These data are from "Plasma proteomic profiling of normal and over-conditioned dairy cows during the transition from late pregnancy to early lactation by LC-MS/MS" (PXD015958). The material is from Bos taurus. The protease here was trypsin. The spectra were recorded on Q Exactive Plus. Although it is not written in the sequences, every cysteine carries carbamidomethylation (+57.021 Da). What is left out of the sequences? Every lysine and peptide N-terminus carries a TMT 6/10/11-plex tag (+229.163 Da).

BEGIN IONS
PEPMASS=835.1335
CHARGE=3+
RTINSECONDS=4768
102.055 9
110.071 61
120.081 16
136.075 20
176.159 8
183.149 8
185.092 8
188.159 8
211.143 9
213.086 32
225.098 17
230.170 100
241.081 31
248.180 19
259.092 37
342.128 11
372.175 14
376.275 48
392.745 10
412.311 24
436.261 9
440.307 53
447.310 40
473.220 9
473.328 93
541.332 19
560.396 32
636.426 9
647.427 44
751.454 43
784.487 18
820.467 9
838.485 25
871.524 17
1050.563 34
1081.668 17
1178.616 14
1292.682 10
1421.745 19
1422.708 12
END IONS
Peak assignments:
| m/z | ion |
|---|---|
| 102.055 | Imm-E |
| 110.071 | Imm-H |
| 183.149 | int. IP-CO |
| 185.092 | int. SP |
| 211.143 | int. IP |
| 213.086 | int. PD |
| 225.098 | int. SH |
| 230.170 | cleaved tag |
| 241.081 | int. EE-H2O |
| 259.092 | int. EE |
| 372.175 | int. LEE |
| 376.275 | y1 |
| 392.745 | y5^2 |
| 412.311 | a2 |
| 436.261 | y6^2 |
| 440.307 | b2 |
| 447.310 | y2 |
| 541.332 | y8^2 |
| 560.396 | y3 |
| 636.426 | b4 |
| 647.427 | y4 |
| 751.454 | b5 |
| 784.487 | y5 |
| 820.467 | b6-H2O |
| 838.485 | b6 |
| 871.524 | y6 |
| 1050.563 | b8 |
| 1292.682 | b10 |
| 1421.745 | b11 |
Proposed peptide: PIPVDSPDLEEPLSHSIAK selected as M+1
Match confidence: probable, 90%
Mods: only the fixed ones; Share of listed intensity explained: 78%; Bond coverage: 13 of 18